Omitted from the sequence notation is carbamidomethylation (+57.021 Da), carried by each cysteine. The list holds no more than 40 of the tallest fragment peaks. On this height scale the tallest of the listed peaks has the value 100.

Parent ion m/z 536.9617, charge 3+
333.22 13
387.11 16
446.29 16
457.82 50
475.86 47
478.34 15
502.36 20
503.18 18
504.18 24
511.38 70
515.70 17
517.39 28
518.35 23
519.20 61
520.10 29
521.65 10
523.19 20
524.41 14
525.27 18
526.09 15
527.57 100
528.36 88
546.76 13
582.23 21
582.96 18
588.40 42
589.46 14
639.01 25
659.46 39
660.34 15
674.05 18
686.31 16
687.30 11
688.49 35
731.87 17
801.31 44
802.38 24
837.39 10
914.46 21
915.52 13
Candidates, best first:
#1 RANTSSYGLAAAIVSK (prob. 0.99)
Mods: none; Chemical formula: C69H117N21O23; Monoisotopic mass: 1607.8631 Da; Explained intensity: 40%; Bond coverage: 8 of 15; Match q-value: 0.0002; Organism: Ceratopteris richardii; Precursor neutral mass: 1607.863 Da; Order not shown by the fragments: R1-G8
Peaks accounted for: 333.22 y3, 387.11 y8++, 446.29 y4, 475.86 b9++, 502.36 b10-H2O++ or a5, 511.38 b10++, 517.39 y5, 546.76 b11++, 582.23 b12++, 588.40 y6, 589.46 y6 isotope, 639.01 b13++, 659.46 y7, 660.34 y7 isotope, 688.49 b14++, 731.87 b15++, 837.39 b8

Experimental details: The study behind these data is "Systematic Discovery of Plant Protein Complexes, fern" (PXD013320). The sample under study is from Ceratopteris richardii. The sample: run type: fraction series; material: frond extract; extract: native extract, size exclusion chromatography. The digestion used trypsin. The measurements were made on Orbitrap Fusion. Low-resolution MS/MS; allow 0.5 m/z on fragment masses.